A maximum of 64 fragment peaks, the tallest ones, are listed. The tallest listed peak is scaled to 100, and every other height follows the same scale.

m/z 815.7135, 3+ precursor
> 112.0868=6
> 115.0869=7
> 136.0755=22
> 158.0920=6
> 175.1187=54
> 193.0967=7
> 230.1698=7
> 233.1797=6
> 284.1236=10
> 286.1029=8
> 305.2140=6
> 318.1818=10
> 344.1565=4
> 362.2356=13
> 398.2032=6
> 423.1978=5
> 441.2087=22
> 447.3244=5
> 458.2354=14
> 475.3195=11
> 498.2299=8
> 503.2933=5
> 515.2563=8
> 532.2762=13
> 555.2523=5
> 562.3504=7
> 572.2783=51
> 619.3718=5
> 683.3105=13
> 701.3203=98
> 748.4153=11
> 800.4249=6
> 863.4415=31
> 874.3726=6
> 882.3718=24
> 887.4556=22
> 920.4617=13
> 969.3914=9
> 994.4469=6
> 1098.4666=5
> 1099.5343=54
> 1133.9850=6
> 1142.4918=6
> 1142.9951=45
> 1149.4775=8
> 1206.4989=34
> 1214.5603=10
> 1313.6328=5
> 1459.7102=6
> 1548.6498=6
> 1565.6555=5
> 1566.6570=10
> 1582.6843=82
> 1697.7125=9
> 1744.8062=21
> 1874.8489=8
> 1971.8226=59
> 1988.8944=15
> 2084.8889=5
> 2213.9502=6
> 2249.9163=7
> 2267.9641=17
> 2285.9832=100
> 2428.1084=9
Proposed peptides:
#1 (tmtpro)-GISGEDGYRGYP(ox)GDEGGPGER (confidence 70%)
Neutral mass: 2444.119 Da
Peak labels: y7 at 701.3203, y15 at 1582.6843, y1 at 175.1187, y6 at 572.2783, y12 at 1206.4989, b6 at 863.4415, Y immonium at 136.0755, y4-17 at 441.2087, b14 at 1744.8062, y4 at 458.2354, b1 at 362.2356, b7 at 920.4617, y7-18 at 683.3105, b2 at 475.3195, b5 at 748.4153, internal-PGE at 284.1236, y10-17 at 969.3914, y16 at 1697.7125, y5 at 515.2563, y11 at 1149.4775, internal-P(ox)GD at 286.1029, y5-17 at 498.2299, b3 at 562.3504, R-17 immonium at 112.0868, b11 at 1459.7102, b17^2 at 994.4469, y1-17 at 158.0920, intact tag at 305.2140, y6-17 at 555.2523, b4 at 619.3718, a2 at 447.3244, y15-17 at 1565.6555, y3-17 at 344.1565

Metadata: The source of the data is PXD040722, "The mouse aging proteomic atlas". Sample from Mus musculus. Experimental condition: strain: C57BL/6J; genotype: wild type; mixed in run: ages 6, 15, 24 and 30 months. Proteolysis was carried out with trypsin. Instrument for these spectra: Orbitrap Fusion Lumos.